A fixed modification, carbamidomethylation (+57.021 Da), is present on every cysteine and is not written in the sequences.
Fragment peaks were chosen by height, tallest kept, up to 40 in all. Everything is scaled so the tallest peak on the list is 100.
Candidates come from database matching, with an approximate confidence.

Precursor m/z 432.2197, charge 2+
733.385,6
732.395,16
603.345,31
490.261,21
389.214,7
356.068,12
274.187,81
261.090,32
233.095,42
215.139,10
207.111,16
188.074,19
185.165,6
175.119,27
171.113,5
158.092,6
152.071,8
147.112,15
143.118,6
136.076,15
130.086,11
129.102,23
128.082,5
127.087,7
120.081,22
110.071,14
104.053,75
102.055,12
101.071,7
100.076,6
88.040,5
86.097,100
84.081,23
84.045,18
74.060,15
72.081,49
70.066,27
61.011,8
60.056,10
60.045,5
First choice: MEITDVR
Conf.: very strong, 99%
PTMs: none
Formula: C35H62N10O13S
Theoretical neutral mass: 862.4219 Da
Cleavages seen: 6 of 6
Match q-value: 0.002
Protein match: Putative septation protein SpoVG (spoVG, E6MGN1)
Stretches of unproven order: none
Annotation: y1 175.119, y2 274.187, y3 389.214, y4 490.261, y5 603.345, y6 732.395, b2 261.090, y1-NH3 158.092, a2 233.095, int(IT) 215.139, imm. V 72.081, imm. T 74.060, imm. E-H2O 84.045, imm. L/I 86.097, imm. D 88.040, imm. E 102.055, imm. M 104.053

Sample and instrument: Organisms in this study: Anaerostipes caccae and Pseudoramibacter alactolyticus. Sample details: material: cells; time: mid-exponential phase. Cleaved with trypsin. Mass spectrometer: Q Exactive. Fragmentation method: HCD.